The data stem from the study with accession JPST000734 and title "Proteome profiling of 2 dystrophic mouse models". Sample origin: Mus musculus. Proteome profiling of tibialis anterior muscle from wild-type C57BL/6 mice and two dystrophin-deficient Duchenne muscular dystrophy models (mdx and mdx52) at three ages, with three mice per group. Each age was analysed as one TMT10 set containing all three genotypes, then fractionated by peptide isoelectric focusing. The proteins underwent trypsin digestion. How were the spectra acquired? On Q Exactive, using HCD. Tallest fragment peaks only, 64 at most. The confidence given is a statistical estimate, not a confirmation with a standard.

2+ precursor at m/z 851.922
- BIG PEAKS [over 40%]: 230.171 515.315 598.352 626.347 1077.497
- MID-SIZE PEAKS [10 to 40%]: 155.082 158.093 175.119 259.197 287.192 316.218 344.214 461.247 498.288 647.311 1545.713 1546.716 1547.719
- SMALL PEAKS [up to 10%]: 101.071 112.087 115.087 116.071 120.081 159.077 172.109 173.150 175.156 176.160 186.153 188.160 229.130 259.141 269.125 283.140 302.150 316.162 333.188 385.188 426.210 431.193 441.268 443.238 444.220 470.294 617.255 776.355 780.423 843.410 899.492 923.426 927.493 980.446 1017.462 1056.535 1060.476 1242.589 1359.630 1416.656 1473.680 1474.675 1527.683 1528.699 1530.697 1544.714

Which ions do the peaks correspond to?
175.12 y_1+
333.19 y_3+
461.25 y_4+
647.31 y_6+
776.36 y_7+
923.43 y_8+
980.45 y_9+
1077.50 y_10+
1359.63 y_13+
1416.66 y_14+
287.19 b_1+
344.21 b_2+
441.27 b_3+
498.29 b_4+
626.35 b_5+
780.42 b_7+
927.49 b_8+
1056.54 b_9+
1242.59 b_11+
158.09 y_1-NH3+
259.14 y_2-NH3+
316.16 y_3-NH3+
443.24 y_4-H2O+
444.22 y_4-NH3+
1060.48 y_10-NH3+
259.20 a_1+
316.22 a_2+
470.29 a_4+
598.35 a_5+
899.49 a_8+
843.41 prec-NH3++
155.08 internal-GP
159.08 internal-GT
283.14 internal-PGQ
302.15 internal-PGF
431.19 internal-PGFE
617.26 internal-PGFEGE
101.07 immonium Q
112.09 immonium R-NH3
120.08 immonium F
230.17 whole tag

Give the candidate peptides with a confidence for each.
1. [TMT6plex]-GGPGQPGFEGEQGTR: high